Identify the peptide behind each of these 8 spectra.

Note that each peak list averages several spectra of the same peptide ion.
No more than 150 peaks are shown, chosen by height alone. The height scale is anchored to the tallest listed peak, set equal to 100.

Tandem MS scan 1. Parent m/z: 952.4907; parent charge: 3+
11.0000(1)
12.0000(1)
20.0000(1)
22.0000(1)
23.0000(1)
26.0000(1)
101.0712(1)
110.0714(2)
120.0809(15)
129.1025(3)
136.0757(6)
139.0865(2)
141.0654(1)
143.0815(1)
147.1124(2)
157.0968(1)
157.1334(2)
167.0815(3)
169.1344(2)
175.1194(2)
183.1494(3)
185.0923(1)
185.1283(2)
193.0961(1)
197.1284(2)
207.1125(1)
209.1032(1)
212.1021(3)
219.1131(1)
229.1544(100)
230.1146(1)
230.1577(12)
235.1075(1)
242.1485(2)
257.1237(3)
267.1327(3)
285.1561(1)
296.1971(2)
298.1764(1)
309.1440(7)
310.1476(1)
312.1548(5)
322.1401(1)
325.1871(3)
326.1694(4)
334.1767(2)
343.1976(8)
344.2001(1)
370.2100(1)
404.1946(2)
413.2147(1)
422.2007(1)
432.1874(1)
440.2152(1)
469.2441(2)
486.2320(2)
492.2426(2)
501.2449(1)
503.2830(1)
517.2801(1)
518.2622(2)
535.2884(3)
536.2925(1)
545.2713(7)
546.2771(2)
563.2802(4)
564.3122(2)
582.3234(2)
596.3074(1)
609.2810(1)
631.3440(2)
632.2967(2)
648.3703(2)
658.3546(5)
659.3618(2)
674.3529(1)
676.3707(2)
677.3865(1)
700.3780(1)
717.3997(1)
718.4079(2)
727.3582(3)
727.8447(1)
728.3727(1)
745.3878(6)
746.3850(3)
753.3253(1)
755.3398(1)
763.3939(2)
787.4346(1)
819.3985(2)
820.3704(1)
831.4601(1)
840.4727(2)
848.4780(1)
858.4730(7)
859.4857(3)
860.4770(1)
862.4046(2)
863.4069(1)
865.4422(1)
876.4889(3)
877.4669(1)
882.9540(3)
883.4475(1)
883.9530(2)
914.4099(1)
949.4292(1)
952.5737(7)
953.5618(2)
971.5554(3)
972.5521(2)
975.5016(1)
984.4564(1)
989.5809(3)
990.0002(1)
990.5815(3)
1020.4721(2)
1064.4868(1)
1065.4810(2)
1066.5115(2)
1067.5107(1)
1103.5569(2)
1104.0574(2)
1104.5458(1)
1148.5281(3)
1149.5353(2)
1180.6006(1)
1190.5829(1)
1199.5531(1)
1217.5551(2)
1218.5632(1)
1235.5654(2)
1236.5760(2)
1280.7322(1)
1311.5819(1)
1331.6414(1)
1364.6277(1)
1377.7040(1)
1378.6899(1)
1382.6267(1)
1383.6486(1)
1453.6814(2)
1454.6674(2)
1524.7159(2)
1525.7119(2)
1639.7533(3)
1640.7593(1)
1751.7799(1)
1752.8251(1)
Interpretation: LAGTGYLSILPVDQGVEHSAGASFAANPL
Confidence in the match: 0.90
Molecular formula: C128H199N33O41; Calculated monoisotopic mass: 2854.4501 Da
Peaks accounted for:
immonium Q 101.07
immonium H 110.07
immonium F 120.08
internal-GV-28 129.10
immonium Y 136.08
internal-AA 143.08
internal-GV 157.10
a2 157.13
internal-PV-28 169.13
b2 185.13
internal-PV 197.13
internal-SF-28 207.11
internal-NP 212.10
internal-FA 219.11
y2 229.15
internal-AGT 230.11
y2+i 230.16
internal-SF 235.11
b3 242.15
internal-AAN 257.12
internal-QGV 285.16
internal-PVD 312.15
internal-TGY 322.14
b4-18 325.19
y3-17 326.17
internal-GYL 334.18
b4 343.20
b4+i 344.20
internal-FAAN 404.19
internal-PVDQ 440.22
a6 535.29
a6+i 536.29
b6-18 545.27
b6-18+i 546.28
b6 563.28
internal-PVDQGV 596.31
a7 648.37
b7-18 658.35
b7-18+i 659.36
b7 676.37
b8-18 745.39
b8-18+i 746.39
b8 763.39
a9 848.48
b9-18 858.47
b9-18+i 859.49
b9-18+2i 860.48
b9 876.49
b10-18 971.56
b10-18+i 972.55
b10 989.58
b10+i 990.58
b23-18^2 1103.56
b23-18^2+i 1104.06
b23-18^2+2i 1104.55
y18-18 1751.78
y18-17 1752.83

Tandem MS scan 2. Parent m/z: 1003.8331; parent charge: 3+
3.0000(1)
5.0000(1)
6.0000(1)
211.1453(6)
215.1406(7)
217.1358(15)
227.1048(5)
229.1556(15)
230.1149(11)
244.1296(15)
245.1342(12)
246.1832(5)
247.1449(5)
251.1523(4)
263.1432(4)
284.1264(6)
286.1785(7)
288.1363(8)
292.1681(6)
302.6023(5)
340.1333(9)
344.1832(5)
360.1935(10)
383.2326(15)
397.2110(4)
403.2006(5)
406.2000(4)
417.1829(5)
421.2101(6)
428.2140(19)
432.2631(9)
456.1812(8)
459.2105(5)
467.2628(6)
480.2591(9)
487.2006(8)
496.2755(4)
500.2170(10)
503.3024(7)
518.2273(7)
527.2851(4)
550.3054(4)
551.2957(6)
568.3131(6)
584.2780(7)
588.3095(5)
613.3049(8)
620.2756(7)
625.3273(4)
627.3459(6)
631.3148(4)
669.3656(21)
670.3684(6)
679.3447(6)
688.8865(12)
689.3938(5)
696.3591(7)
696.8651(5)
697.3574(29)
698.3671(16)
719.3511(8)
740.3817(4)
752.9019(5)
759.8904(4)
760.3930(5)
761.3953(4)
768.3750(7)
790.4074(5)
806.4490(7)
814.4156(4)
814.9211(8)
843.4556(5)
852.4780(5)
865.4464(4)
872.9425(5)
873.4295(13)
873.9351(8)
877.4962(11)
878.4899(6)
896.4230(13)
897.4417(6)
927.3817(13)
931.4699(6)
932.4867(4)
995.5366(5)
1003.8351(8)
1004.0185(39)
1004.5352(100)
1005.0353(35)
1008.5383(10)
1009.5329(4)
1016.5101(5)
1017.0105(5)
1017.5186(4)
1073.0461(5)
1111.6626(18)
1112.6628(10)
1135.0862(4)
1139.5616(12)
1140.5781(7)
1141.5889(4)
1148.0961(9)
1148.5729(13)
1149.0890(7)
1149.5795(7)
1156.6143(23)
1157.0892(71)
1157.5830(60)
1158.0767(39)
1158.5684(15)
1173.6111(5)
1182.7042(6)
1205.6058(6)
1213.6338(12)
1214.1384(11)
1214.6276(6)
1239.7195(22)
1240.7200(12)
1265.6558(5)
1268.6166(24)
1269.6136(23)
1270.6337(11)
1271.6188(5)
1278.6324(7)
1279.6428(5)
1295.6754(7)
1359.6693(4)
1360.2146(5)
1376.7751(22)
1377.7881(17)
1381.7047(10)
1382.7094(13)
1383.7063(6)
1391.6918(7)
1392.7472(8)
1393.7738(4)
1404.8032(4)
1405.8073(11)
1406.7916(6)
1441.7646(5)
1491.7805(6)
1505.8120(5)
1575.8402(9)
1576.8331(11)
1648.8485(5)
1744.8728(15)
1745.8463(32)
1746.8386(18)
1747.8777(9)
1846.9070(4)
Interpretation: KYEYIPALN[+0.9840]ATPEHIEMMANLVAAYR
Confidence in the match: 0.98
Molecular formula: C136H209N33O40S2; Calculated monoisotopic mass: 3008.4776 Da
Peaks accounted for:
b4-17^2 284.13
b2 292.17
internal-PALN[+0.9840] 397.21
b3-18 403.20
internal-EYI 406.20
b3 421.21
internal-YEY 456.18
y4 480.26
y9-17^2 496.28
b4 584.28
a5 669.37
a5+i 670.37
b5-18 679.34
b5 697.36
b5+i 698.37
y13^2 759.89
y13^2+i 760.39
y7 806.45
b14^2 814.92
b7 865.45
y15^2 872.94
y8 877.50
y8+i 878.49
p^3 1003.84
y9 1008.54
y9+i 1009.53
y18^2 1016.51
y18^2+i 1017.01
y18^2+2i 1017.52
y19^2 1073.05
y10 1139.56
y10+i 1140.58
y10+2i 1141.59
y21-18^2 1148.10
y21-17^2 1148.57
y21-17^2+i 1149.09
y21-17^2+2i 1149.58
y21^2 1157.09
y21^2+i 1157.58
y21^2+2i 1158.08
y21^2+3i 1158.57
y22^2 1213.63
y22^2+i 1214.14
y22^2+2i 1214.63
b11 1265.66
y11 1268.62
y11+i 1269.61
y11+2i 1270.63
y11+3i 1271.62
y24^2 1359.67
y12 1381.70
y12+i 1382.71
y12+2i 1383.71
b13 1491.78
y15 1744.87

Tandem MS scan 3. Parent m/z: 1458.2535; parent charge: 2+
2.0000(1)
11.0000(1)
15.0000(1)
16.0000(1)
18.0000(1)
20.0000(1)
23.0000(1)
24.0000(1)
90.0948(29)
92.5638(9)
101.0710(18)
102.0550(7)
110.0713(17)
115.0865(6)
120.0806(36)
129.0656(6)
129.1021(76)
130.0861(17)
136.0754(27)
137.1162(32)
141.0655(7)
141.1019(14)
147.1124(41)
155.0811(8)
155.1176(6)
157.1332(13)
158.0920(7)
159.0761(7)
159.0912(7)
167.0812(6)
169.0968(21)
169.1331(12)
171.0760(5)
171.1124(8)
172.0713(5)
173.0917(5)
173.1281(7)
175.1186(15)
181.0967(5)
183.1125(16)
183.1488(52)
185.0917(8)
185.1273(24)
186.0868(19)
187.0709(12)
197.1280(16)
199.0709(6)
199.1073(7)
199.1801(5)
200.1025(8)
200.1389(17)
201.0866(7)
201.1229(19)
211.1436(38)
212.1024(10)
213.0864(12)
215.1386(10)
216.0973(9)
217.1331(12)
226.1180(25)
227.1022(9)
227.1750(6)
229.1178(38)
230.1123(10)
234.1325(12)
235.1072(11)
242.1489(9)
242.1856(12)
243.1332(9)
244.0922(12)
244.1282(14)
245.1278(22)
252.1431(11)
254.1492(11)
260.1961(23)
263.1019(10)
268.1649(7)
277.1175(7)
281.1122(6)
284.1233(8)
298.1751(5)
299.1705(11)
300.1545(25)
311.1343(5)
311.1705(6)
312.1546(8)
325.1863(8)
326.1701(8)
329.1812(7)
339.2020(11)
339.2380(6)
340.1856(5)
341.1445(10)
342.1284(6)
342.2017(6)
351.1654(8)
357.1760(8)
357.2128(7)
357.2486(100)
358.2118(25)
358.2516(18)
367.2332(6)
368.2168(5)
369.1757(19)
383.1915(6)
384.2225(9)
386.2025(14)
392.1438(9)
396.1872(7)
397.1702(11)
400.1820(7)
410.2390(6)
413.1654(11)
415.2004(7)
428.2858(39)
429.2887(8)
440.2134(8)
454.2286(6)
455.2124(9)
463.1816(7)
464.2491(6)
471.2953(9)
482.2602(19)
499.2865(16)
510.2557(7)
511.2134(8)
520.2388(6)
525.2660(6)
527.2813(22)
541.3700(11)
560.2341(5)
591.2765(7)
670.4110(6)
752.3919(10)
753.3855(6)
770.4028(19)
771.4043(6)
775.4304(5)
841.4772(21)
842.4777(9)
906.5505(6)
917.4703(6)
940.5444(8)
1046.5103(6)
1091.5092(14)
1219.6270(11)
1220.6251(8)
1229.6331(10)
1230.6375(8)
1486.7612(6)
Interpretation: LDANLKDFEAQLASTETQVGNELAPLK
Confidence in the match: 0.90
Molecular formula: C127H207N33O45; Calculated monoisotopic mass: 2914.4924 Da
Peaks accounted for:
immonium Q 101.07
immonium E 102.06
immonium F 120.08
y1-18 129.10
y1-17 130.09
y1 147.11
a2 201.12
b2 229.12
y2-18 242.19
y2 260.20
internal-ANL 299.17
b3 300.15
internal-TQV-18 311.17
internal-TQV 329.18
y3-18 339.24
internal-NEL 357.18
internal-LKD 357.21
y3 357.25
y3+i 358.25
internal-AQLA 384.22
internal-TQVG 386.20
internal-DFE 392.14
b4-18 396.19
b4-17 397.17
internal-VGNE 400.18
y4 428.29
y4+i 429.29
internal-DFEA 463.18
a5 499.29
b5-17 510.26
internal-KDFE 520.24
b5 527.28
y5 541.37
y6 670.41
b7-18 752.39
b7-18+i 753.39
b7 770.40
b7+i 771.40
y8 841.48
y8+i 842.48
b8 917.47
y9 940.54
b9 1046.51
y14 1486.76

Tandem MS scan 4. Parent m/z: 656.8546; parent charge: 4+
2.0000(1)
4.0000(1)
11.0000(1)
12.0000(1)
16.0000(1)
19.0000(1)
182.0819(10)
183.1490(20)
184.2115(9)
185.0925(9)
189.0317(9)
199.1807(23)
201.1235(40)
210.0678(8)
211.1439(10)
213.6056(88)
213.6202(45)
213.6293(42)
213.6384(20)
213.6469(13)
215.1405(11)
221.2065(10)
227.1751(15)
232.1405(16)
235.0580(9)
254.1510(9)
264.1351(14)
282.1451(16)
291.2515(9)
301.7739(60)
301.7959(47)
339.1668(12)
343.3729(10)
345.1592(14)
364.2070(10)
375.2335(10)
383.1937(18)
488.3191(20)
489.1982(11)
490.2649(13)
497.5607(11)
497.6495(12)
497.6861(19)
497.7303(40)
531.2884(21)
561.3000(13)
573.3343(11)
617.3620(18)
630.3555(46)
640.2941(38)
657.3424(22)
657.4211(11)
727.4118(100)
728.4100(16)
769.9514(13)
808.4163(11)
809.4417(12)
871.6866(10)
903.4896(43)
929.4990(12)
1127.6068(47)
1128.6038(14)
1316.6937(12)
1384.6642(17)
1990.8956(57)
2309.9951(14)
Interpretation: LLGGAEDLGITC[+57.0215]ALIPTTTPGVEIGR
Confidence in the match: 0.90
Molecular formula: C114H194N30O38S; Calculated monoisotopic mass: 2623.3891 Da
Peaks accounted for:
a2 199.18
b2 227.18
y2 232.14
internal-PGV 254.15
internal-C[+57.0215]AL 345.16
y7^2 364.21
internal-PGVE 383.19
y5 573.33
y6 630.36
y7 727.41
y7+i 728.41
b9-18 808.42
y9 929.50
y11 1127.61
y11+i 1128.60

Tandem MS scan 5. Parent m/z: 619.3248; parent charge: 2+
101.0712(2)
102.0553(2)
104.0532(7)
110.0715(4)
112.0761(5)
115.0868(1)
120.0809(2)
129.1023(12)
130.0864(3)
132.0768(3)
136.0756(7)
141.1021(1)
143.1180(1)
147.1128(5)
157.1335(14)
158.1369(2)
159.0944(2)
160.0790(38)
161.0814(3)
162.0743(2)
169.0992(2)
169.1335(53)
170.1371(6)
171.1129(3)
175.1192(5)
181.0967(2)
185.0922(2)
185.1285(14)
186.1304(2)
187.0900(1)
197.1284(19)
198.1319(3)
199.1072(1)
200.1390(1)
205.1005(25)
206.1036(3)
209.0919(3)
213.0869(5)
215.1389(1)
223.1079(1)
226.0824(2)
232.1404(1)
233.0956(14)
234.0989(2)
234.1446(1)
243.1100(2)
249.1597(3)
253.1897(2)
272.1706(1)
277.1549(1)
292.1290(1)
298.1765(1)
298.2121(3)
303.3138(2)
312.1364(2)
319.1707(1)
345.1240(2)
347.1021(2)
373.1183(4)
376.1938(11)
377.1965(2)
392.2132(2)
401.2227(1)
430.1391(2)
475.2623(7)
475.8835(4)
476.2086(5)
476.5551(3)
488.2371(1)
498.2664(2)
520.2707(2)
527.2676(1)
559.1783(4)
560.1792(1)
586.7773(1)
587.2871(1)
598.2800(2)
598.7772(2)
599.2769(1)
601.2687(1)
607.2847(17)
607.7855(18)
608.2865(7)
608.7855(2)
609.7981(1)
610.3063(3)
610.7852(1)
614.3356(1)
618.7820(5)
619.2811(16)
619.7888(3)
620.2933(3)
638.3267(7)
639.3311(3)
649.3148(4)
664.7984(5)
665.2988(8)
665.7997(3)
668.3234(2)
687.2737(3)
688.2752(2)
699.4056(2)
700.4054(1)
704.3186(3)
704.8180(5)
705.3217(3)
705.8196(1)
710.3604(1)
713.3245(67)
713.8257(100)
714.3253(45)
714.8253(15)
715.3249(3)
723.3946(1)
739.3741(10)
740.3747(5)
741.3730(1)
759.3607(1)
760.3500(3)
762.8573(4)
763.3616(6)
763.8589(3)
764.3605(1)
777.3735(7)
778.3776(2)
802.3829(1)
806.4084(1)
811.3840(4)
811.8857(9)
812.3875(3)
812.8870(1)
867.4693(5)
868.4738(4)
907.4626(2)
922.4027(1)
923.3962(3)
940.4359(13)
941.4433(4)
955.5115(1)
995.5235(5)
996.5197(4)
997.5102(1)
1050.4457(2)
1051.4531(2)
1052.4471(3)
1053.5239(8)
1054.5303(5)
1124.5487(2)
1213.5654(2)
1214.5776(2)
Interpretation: LAIYQEQSASK
Confidence in the match: 0.90
Molecular formula: C54H88N14O19; Calculated monoisotopic mass: 1236.6350 Da
Peaks accounted for:
immonium Q 101.07
immonium E 102.06
y1-18 129.10
y1-17 130.09
immonium Y 136.08
y1 147.11
a2 157.13
a2+i 158.14
b2 185.13
b2+i 186.13
y2 234.14
b3 298.21
y4 392.21
y5 520.27
y9^2 527.27
y6 649.31
y7-18 759.36
y7-17 760.35
y7 777.37
y7+i 778.38
y8 940.44
y8+i 941.44
y9 1053.52
y9+i 1054.53
y10 1124.55

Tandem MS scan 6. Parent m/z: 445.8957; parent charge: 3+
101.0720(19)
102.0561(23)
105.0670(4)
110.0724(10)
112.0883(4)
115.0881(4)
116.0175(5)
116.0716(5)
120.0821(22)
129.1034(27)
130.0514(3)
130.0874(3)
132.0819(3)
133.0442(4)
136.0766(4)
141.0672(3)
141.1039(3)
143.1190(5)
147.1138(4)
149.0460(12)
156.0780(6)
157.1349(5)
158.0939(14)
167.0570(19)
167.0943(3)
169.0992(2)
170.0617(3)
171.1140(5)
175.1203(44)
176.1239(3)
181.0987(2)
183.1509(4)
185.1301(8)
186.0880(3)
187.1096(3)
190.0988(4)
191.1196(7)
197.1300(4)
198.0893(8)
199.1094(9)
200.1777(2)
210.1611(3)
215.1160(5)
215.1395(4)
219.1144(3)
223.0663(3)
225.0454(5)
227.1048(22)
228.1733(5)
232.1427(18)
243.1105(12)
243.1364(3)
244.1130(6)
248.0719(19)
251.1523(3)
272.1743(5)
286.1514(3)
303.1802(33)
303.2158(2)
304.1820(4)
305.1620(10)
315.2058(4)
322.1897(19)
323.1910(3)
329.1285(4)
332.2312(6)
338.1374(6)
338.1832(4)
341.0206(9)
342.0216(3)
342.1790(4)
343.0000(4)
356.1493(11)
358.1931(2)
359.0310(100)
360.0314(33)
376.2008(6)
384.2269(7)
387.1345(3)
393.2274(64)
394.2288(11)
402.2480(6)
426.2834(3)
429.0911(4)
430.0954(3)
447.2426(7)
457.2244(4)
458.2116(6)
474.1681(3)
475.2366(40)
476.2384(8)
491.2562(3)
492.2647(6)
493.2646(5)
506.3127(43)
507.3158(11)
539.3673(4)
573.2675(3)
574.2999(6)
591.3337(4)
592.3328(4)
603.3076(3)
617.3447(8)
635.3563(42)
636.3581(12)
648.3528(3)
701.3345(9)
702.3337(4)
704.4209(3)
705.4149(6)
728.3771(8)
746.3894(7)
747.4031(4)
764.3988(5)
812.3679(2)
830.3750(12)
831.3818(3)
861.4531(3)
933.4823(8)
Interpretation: KVSC[+57.0215]PEEIAFR
Confidence in the match: 0.99
Molecular formula: C58H94N16O18S; Calculated monoisotopic mass: 1334.6653 Da
Peaks accounted for:
immonium E 102.06
immonium R-17 112.09
immonium F 120.08
immonium C(cam) 133.04
y1-17 158.09
y1 175.12
y1+i 176.12
a2 200.18
b2-18 210.16
b2 228.17
y2-18 304.18
y2-17 305.16
b3 315.21
y2 322.19
y2+i 323.19
internal-PEE-18 338.14
internal-PEE 356.15
y3-17 376.20
internal-C[+57.0215]PE 387.13
y3 393.23
y3+i 394.23
a4 447.24
b4-18 457.22
b4-17 458.21
internal-SC[+57.0215]PE 474.17
b4 475.24
b4+i 476.24
y4 506.31
y4+i 507.32
y5-18 617.34
y5 635.36
y5+i 636.36
b6 701.33
b6+i 702.33
y6-18 746.39
y6-18+i 747.40
y6 764.40
b7-18 812.37
b7 830.38
b7+i 831.38
y7 861.45

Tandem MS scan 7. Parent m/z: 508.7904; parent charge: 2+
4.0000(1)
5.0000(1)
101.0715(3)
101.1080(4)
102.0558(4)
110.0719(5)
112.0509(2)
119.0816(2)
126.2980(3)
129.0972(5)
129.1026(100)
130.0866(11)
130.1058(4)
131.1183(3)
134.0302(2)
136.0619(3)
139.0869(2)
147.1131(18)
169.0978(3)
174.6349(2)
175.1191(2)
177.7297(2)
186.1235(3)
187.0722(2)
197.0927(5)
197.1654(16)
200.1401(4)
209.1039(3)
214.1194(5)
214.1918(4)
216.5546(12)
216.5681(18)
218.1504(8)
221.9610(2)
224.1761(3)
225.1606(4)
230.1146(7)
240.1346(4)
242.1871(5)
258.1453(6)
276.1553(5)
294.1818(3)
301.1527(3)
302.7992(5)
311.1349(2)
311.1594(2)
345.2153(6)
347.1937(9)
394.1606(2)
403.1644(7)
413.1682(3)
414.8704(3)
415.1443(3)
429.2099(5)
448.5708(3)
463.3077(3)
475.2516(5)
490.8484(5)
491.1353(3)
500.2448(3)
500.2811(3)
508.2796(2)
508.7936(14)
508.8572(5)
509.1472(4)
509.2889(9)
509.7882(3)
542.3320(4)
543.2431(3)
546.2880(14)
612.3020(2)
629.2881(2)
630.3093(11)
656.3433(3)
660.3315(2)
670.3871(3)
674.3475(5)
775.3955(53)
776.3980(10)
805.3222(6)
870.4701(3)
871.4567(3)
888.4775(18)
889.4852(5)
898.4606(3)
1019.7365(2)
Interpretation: KITQAQAEK
Confidence in the match: 0.99
Molecular formula: C43H77N13O15; Calculated monoisotopic mass: 1015.5662 Da
Peaks accounted for:
immonium Q 101.07
a1 101.11
immonium E 102.06
y1-18 129.10
y1-17 130.09
y1-18+i 130.11
y1 147.11
a2 214.19
b2-18 224.18
b2-17 225.16
b2 242.19
y2-18 258.15
y2 276.16
internal-TQA 301.15
y3 347.19
internal-TQAQ 429.21
y4 475.25
p-17^2 500.28
p^2 508.79
p^2+i 509.29
p^2+2i 509.79
b5 542.33
y5 546.29
y6-18 656.34
b6 670.39
y6 674.35
y7 775.40
y7+i 776.40
b8 870.47
y8-17 871.46
y8 888.48
y8+i 889.49

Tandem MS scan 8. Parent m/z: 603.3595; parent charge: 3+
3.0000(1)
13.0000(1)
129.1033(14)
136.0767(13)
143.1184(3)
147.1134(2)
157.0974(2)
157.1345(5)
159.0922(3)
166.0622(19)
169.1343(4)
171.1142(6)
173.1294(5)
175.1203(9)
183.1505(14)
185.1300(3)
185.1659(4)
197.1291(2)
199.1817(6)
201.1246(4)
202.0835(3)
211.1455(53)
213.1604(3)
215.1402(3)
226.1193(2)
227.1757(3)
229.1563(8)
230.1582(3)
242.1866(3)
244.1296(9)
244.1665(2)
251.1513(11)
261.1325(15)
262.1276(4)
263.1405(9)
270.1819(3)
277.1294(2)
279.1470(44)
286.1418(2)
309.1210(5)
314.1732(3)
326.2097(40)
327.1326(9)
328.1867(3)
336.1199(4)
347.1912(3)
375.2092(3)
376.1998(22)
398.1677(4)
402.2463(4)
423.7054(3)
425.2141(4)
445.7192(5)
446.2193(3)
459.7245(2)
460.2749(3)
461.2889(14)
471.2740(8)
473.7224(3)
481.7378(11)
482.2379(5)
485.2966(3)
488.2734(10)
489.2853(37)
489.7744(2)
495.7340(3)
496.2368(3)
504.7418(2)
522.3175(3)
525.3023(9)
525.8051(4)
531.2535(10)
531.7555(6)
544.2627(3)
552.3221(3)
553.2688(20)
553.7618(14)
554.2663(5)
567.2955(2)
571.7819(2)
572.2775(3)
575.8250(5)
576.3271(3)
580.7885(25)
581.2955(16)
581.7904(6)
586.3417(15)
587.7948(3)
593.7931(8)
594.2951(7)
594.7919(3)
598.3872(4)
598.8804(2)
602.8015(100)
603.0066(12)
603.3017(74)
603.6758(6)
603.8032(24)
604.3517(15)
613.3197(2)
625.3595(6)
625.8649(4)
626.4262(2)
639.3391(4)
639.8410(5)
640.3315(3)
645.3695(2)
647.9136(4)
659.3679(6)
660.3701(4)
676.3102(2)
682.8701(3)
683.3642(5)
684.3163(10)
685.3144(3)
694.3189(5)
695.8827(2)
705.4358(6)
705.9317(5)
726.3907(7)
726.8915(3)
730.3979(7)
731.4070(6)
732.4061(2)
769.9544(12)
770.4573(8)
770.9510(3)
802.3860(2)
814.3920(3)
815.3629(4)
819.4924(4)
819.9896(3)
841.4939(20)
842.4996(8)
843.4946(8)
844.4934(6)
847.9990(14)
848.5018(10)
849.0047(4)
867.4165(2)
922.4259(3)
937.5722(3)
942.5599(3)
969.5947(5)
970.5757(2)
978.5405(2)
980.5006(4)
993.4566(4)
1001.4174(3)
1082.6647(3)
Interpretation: LGVEDVLLKPVKDLNR
Confidence in the match: 0.90
Molecular formula: C81H142N22O24; Calculated monoisotopic mass: 1807.0567 Da
Peaks accounted for:
a2 143.12
b2 171.11
y1 175.12
a3 242.19
b3 270.18
y3 402.25
y8^2 485.30
y10^2 598.39
y10^2+i 598.88
b6 613.32
y5 645.37
y11^2 647.91
y12^2 705.44
y12^2+i 705.93
b7 726.39
y13^2 769.95
y13^2+i 770.46
y13^2+2i 770.95
y14^2 819.49
y14^2+i 819.99
y7 841.49
y7+i 842.50
y7+2i 843.49
y7+3i 844.49
y15^2 848.00
y15^2+i 848.50
y15^2+2i 849.00
y8 969.59
y9 1082.66

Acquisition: Sample: Escherichia coli. MS/MS fragmentation: HCD.